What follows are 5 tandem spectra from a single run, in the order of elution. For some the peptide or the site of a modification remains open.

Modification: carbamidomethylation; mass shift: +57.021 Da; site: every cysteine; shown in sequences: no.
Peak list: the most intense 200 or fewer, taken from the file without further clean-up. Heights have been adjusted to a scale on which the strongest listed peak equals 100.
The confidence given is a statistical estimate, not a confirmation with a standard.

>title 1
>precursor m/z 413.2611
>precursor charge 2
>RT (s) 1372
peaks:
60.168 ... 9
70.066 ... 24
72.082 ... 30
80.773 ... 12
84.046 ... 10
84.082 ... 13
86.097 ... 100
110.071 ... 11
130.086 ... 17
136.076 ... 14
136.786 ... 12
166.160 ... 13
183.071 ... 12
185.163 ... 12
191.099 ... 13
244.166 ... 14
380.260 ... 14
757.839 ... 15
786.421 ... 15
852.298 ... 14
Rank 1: none found

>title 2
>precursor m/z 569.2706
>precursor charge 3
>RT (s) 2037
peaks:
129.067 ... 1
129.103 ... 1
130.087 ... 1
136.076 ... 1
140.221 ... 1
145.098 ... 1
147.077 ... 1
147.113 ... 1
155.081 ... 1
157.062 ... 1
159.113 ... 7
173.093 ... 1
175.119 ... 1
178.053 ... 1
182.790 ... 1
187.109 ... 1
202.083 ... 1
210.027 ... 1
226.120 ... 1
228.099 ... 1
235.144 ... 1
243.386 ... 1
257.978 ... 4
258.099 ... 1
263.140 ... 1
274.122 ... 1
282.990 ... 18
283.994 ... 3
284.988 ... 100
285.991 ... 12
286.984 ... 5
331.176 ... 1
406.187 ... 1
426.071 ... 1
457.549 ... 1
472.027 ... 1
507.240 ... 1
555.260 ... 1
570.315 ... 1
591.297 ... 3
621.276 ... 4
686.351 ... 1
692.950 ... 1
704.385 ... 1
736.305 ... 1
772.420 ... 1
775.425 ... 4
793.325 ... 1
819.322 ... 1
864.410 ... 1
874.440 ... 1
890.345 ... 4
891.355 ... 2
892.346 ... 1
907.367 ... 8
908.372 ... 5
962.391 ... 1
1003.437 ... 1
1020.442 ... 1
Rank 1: no confident match

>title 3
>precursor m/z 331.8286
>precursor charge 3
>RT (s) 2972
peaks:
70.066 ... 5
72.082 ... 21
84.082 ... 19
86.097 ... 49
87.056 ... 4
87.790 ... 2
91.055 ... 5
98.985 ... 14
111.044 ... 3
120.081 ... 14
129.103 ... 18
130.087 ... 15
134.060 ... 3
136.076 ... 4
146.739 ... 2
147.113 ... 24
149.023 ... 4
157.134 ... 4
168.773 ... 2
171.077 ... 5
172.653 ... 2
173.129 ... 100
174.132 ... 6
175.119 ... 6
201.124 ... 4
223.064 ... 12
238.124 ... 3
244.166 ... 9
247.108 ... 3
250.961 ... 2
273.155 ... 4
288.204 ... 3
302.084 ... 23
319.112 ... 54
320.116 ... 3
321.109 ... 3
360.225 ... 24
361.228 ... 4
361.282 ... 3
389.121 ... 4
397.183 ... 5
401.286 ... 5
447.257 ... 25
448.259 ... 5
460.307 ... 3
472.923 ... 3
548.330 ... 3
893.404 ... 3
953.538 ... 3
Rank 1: no reliable match

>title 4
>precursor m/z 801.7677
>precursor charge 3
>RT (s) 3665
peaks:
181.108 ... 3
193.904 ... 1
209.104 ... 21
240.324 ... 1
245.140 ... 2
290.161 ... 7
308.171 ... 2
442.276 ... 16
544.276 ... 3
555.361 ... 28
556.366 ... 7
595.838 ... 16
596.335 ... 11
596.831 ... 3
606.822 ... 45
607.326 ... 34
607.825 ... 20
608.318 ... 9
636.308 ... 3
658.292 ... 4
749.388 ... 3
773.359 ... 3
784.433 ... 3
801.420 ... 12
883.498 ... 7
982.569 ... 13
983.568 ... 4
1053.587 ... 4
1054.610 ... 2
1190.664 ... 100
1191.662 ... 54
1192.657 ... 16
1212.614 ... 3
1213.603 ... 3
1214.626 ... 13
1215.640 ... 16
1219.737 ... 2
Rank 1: not identified

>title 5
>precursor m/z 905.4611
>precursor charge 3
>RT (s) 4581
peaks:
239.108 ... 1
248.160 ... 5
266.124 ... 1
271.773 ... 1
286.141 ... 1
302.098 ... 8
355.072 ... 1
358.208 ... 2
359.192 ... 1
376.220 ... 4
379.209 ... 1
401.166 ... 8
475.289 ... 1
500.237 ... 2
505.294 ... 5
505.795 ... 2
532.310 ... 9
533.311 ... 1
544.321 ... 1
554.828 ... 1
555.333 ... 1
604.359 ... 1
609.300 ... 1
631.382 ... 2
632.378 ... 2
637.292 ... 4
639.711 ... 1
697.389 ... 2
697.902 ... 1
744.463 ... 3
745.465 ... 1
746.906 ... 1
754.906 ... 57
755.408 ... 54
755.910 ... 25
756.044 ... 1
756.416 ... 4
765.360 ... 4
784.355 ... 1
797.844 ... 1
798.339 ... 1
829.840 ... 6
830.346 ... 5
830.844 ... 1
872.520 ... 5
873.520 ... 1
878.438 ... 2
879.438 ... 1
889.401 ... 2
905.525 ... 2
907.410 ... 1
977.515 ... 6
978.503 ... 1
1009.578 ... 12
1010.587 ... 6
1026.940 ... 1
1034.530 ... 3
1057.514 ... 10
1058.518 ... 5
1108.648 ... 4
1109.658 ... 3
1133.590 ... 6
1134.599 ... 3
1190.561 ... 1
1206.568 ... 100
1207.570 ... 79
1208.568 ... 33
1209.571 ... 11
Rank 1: unknown

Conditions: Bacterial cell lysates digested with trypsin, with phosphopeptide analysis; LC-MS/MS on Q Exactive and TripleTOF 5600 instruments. Recorded for this sample: organism: Helicobacter pylori. Digestion of the proteins employed trypsin.